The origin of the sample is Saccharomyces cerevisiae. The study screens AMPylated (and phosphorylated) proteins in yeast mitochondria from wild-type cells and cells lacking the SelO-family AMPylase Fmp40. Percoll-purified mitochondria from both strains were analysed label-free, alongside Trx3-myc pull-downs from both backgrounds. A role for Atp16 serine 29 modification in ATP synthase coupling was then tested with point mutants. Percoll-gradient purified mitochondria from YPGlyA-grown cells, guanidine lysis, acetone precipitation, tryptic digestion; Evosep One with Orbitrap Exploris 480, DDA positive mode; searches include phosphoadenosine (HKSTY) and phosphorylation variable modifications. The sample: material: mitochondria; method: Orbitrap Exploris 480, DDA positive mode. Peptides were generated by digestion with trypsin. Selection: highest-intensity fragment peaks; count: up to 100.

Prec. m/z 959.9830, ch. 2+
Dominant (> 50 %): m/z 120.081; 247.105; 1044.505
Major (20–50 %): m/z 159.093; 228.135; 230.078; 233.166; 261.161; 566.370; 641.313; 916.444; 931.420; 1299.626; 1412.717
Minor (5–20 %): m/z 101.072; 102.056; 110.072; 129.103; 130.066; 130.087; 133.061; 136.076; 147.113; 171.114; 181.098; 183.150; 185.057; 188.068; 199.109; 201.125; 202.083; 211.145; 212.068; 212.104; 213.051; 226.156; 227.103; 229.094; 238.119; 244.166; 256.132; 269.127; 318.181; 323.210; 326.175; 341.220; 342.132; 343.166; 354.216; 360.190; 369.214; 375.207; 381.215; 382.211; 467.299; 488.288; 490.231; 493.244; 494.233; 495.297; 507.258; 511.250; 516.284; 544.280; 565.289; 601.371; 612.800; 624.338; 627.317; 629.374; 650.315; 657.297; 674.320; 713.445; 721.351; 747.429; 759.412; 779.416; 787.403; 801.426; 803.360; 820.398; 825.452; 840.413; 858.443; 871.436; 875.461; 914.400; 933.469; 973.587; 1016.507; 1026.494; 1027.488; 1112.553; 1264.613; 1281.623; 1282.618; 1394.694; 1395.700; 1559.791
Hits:
- LPNGLEYEQPTGLFINN - 0.99
Chemical formula: C87H131N21O28 | Mass error: +2.2 ppm | Cleavages seen: 12 of 16 | Source protein: Potassium-activated aldehyde dehydrogenase, mitochondrial (ALD4, P46367) | Taxon: Saccharomyces cerevisiae | Neutral mass: 1917.951 Da | Cleavage: one end was not made by the enzyme | Order not shown by the fragments: L1-P2, N3-G4, P10-G12
Ion assignments: imm(Q) = 101.072, imm(E) = 102.056, imm(F) = 120.081, y1 = 133.061, imm(Y) = 136.076, GL internal = 171.114, PT-18 internal = 181.098, a2 = 183.150, PT internal = 199.109, b2 = 211.145, PN internal = 212.104, IN internal = 228.135, y2-18 = 229.094, y2-17 = 230.078, LF-28 internal = 233.166, PTG-18 internal = 238.119, y2 = 247.105, PTG internal = 256.132, LF internal = 261.161, PNG internal = 269.127, GLF internal = 318.181, y3-17 = 343.166, a4 = 354.216, y3 = 360.190, PTGL internal = 369.214, FIN internal = 375.207, b4 = 382.211, a5 = 467.299, LFIN internal = 488.288, y4-17 = 490.231, b5 = 495.297, y4 = 507.258, PNGLE internal = 511.250, PTGLF internal = 516.284, b6 = 624.338, PNGLEY internal = 674.320, a7 = 759.412, b7 = 787.403, y8-17 = 858.443, y8 = 875.461, b8 = 916.444, a9 = 1016.507, b9-18 = 1026.494, b9-17 = 1027.488, b9 = 1044.505, b12-18 = 1281.623, b12 = 1299.626, b13-18 = 1394.694, b13-17 = 1395.700, b13 = 1412.717, b14 = 1559.791